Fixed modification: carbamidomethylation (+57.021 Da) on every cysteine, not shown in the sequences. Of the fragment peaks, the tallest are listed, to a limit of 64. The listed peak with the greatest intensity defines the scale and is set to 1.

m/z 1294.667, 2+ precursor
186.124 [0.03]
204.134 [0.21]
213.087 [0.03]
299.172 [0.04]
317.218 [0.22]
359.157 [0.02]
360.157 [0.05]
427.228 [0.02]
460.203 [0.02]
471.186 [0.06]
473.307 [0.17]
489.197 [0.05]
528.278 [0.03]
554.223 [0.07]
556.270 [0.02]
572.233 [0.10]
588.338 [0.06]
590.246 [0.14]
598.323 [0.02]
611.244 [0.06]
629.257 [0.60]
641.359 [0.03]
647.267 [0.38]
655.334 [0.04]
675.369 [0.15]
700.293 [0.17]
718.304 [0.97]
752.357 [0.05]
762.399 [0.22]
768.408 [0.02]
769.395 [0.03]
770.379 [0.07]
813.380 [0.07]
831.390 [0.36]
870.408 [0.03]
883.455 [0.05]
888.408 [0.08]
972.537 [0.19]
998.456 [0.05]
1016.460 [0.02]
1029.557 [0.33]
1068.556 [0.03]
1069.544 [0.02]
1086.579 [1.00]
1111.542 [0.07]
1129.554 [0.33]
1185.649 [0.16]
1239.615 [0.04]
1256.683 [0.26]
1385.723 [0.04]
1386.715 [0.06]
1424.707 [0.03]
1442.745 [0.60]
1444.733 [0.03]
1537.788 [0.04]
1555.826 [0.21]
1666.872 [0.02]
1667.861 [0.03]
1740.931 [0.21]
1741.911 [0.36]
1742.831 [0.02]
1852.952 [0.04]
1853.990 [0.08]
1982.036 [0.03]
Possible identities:
* QFTETGAIGQIGEAVGGPLSSDGVIGK (very strong)
Modifications: none; Theoretical neutral mass: 2587.3130 Da; Intensity explained: 75%; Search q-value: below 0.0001; Residues whose order the peaks leave open: Q1-T5, G6-A7, G9-Q10, P18-L19, G23-V24, G26-K27
Peak annotations:
ion	m/z
y2	204.134
y3	317.218
y5	473.307
y6	588.338
y7	675.369
y8	762.399
y10	972.537
y11	1029.557
y12	1086.579
y13	1185.649
y14	1256.683
y15	1385.723
y16	1442.745
y17	1555.826
y19	1740.931
y20	1853.990
y22	1982.036
y2-H2O	186.124
y12-H2O	1068.556
y12-NH3	1069.544
y18-NH3	1666.872
b3-NH3	360.157
b4-NH3	489.197
b5-NH3	590.246
b6-NH3	647.267
b7-NH3	718.304
b8-NH3	831.390
b9-NH3	888.408
b10-NH3	1016.460
b11-NH3	1129.554
int IGQ	299.172
int ETGA	359.157
y15 M+1	1386.715
y18-NH3 M+1	1667.861

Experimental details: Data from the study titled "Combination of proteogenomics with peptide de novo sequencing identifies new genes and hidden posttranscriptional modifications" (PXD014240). Sample source (organism): Sordaria macrospora. Experimental condition: strain: R19027 (wild type); genotype: wild type; genome: PRJNA391581; material: mycelium; time: 7 days; medium: BMM liquid medium; method: trypsin digestion, pH 8. Cleavage enzyme: trypsin.